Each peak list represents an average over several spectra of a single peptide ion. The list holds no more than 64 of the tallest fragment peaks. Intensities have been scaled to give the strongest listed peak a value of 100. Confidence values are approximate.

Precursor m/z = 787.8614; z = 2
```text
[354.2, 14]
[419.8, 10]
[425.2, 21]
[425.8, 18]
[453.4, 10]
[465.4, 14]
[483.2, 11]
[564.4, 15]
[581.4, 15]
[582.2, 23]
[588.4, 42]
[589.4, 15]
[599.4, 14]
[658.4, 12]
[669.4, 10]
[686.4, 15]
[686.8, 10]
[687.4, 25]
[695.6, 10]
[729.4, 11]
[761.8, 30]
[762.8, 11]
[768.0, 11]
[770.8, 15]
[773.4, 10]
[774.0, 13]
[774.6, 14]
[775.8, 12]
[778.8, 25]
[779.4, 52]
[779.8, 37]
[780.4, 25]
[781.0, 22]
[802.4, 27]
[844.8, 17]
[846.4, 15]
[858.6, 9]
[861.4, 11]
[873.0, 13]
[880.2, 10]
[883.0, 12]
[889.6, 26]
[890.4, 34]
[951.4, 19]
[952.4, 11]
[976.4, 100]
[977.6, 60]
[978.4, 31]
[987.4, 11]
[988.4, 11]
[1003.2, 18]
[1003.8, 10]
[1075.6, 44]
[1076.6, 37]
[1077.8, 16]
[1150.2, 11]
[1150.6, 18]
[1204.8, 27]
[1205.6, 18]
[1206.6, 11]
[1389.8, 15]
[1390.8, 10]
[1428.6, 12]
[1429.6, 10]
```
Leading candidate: GQGQEVSSDVYFMK (almost certain, 99%)
Chemical formula: C68H103N17O24S | Calculated monoisotopic mass: 1573.7083 Da | Matched intensity: 54% | Order taken from the database: G1-Q2, G3-Q4, F12-M13
Assigned peaks:
```text
[354.2, 14] "b4-NH3"
[419.8, 10] "unknown"
[425.2, 21] "y3"
[425.8, 18] "unknown"
[453.4, 10] "unknown"
[465.4, 14] "unknown"
[483.2, 11] "b5-NH3"
[564.4, 15] "unknown"
[581.4, 15] "b6-H2O"
[582.2, 23] "b6-NH3"
[588.4, 42] "y4"
[589.4, 15] "y4 M+1"
[599.4, 14] "b6"
[658.4, 12] "unknown"
[669.4, 10] "b7-NH3 or y5-H2O"
[686.4, 15] "b7"
[686.8, 10] "unknown"
[687.4, 25] "y5"
[695.6, 10] "y12^2"
[729.4, 11] "unknown"
[761.8, 30] "unknown"
[762.8, 11] "unknown"
[768.0, 11] "unknown"
[770.8, 15] "unknown"
[773.4, 10] "b8"
[774.0, 13] "unknown"
[774.6, 14] "unknown"
[775.8, 12] "unknown"
[778.8, 25] "precursor-H2O^2"
[779.4, 52] "unknown"
[779.8, 37] "precursor-NH3^2"
[780.4, 25] "unknown"
[781.0, 22] "unknown"
[802.4, 27] "y6"
[844.8, 17] "unknown"
[846.4, 15] "unknown"
[858.6, 9] "unknown"
[861.4, 11] "unknown"
[873.0, 13] "unknown"
[880.2, 10] "unknown"
[883.0, 12] "unknown"
[889.6, 26] "y7"
[890.4, 34] "unknown"
[951.4, 19] "unknown"
[952.4, 11] "unknown"
[976.4, 100] "y8"
[977.6, 60] "y8 M+1"
[978.4, 31] "unknown"
[987.4, 11] "b10"
[988.4, 11] "unknown"
[1003.2, 18] "unknown"
[1003.8, 10] "unknown"
[1075.6, 44] "y9"
[1076.6, 37] "y9 M+1"
[1077.8, 16] "unknown"
[1150.2, 11] "unknown"
[1150.6, 18] "b11"
[1204.8, 27] "y10"
[1205.6, 18] "unknown"
[1206.6, 11] "unknown"
[1389.8, 15] "y12"
[1390.8, 10] "y12 M+1"
[1428.6, 12] "b13"
[1429.6, 10] "b13 M+1"
```

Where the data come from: Biological source: Danio rerio. The peptide ions were fragmented by CID. Fragment masses are of low resolution, good to about 0.5 m/z.